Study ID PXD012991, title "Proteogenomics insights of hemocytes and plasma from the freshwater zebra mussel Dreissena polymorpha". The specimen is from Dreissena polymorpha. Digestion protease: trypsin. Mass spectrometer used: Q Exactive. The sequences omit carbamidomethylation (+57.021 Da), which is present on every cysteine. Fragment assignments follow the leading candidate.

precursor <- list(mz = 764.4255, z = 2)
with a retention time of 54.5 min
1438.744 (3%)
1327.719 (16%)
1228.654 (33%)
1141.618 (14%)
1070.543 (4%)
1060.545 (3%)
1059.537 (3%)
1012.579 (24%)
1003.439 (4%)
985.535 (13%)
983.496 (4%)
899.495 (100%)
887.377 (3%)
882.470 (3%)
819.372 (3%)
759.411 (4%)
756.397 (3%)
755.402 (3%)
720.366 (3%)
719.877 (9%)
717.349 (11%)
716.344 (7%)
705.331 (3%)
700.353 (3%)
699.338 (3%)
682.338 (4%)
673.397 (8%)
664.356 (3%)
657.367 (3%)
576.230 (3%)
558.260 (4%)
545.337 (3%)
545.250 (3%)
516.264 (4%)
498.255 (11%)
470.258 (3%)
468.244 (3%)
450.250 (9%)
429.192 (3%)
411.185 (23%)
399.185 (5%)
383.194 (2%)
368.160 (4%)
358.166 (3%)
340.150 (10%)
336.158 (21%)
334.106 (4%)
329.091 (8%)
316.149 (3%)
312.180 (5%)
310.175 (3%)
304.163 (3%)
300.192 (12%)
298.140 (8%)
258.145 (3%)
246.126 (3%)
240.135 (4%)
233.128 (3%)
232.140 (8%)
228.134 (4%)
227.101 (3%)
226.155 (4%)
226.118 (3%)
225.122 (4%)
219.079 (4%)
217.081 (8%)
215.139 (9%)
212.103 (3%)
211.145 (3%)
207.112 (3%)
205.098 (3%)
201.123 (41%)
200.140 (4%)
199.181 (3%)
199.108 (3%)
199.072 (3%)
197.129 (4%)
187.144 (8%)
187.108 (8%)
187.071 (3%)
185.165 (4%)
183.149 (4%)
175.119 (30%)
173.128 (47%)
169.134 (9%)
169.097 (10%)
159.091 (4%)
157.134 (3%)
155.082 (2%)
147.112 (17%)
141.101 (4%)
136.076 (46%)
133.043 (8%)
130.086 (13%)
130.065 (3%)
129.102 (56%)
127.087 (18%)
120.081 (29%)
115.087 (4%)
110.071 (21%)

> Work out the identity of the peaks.
y1 +R	175.12
y2 +E	304.16
y4 +LK	545.34
y5 +Q	673.40
y7 +PE	899.50
y7(2+)	450.25
y8 +L	1012.58
y9 +E	1141.62
y10 +S	1228.65
y11 +V	1327.72
y11(2+)	664.36
b2 +SI	201.12
b3 +V	300.19
b5 +SE	516.26
b9	983.50
y7-NH3	882.47
b5-H2O	498.26
a2	173.13
internal-VSE-H2O	298.14
internal-VSE	316.15
internal-LPEQ	468.24

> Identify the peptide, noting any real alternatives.
SIVSELPEQLKER
Est. probability: 99%